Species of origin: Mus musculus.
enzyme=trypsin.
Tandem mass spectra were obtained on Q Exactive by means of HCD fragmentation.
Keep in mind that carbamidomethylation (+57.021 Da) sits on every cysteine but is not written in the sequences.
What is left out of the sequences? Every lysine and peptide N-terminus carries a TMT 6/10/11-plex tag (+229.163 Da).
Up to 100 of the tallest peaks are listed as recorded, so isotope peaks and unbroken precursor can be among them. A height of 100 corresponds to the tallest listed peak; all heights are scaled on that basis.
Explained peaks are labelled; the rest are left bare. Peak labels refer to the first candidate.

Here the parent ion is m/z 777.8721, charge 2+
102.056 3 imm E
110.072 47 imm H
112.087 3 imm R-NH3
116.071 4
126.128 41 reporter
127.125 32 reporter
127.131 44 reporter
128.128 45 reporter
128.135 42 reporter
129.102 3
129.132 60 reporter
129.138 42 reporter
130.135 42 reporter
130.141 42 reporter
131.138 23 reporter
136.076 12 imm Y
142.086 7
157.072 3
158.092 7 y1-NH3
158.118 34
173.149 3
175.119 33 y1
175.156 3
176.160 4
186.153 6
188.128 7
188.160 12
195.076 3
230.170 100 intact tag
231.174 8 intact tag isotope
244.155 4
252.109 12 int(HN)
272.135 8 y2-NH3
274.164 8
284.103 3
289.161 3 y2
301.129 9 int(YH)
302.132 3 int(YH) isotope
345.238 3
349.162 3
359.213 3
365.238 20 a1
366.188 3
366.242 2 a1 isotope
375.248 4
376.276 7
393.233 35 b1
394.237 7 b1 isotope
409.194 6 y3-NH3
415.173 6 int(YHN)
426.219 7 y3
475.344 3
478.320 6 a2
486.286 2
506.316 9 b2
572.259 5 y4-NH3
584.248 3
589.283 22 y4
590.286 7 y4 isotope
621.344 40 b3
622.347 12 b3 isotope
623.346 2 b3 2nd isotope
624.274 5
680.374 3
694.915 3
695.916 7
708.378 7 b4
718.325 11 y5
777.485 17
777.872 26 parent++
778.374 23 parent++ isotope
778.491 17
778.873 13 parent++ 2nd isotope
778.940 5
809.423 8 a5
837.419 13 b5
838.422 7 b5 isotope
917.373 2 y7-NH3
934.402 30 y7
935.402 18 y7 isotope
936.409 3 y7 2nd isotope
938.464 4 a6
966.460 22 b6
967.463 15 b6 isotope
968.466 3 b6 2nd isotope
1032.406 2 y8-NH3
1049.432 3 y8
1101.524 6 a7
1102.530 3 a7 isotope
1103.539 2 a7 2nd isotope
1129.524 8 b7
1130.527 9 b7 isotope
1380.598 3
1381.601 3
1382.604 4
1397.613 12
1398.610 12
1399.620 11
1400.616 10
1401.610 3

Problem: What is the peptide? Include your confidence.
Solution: YLDSEEYHNR
Assignment confidence: 99%